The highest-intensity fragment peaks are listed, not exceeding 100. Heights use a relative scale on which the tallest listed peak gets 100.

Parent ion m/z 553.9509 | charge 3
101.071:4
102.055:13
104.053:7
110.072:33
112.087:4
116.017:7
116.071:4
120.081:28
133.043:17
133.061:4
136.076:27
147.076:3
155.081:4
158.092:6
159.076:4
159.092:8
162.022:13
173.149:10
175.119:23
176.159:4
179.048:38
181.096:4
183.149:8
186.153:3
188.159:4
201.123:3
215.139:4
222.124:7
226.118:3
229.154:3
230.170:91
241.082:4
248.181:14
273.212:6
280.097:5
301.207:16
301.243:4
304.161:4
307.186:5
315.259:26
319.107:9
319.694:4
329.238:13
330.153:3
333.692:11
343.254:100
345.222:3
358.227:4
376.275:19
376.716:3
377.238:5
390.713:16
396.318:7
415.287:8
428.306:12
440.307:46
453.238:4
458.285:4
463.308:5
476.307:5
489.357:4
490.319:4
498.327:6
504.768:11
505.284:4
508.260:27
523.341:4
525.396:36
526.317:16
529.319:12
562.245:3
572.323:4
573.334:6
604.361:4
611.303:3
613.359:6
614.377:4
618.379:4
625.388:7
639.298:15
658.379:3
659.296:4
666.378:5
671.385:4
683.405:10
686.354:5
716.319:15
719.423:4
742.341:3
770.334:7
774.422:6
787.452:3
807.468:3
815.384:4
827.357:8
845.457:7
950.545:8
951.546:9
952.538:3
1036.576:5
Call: (tmt)-VVWC(cam)AVGPEEER
Assignment confidence: 90%
Modifications: a TMT 6/10/11-plex tag on the N-terminus and carbamidomethylation on C4 | Elemental formula: C70[13C]4H115N18[15N]O22S | Calculated monoisotopic mass: 1658.8289 Da | Mass error: +1.2 ppm | Bonds covered: 10 of 11 | Organism: Equus caballus | Precursor neutral mass: 1658.831 Da
Peak assignments:
  102.055 immonium E
  112.087 immonium R-NH3
  133.043 immonium C(cam)
  158.092 y1-NH3
  159.092 immonium W
  175.119 y1
  230.170 tag ion
  301.243 a1
  304.161 y2
  329.238 b1
  330.153 y5++
  428.306 b2
  562.245 y4
  614.377 b3
  659.296 y5
  716.319 y6
  774.422 b4
  815.384 y7
  845.457 b5

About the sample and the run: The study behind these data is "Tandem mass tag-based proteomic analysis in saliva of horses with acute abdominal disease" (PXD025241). The sample analysed here came from Equus caballus. Recorded for this sample: material: saliva; mixed conditions: acute abdominal disease and healthy horses with pooled internal standard. Peptides were produced with trypsin as the protease. Recorded on Q Exactive Plus.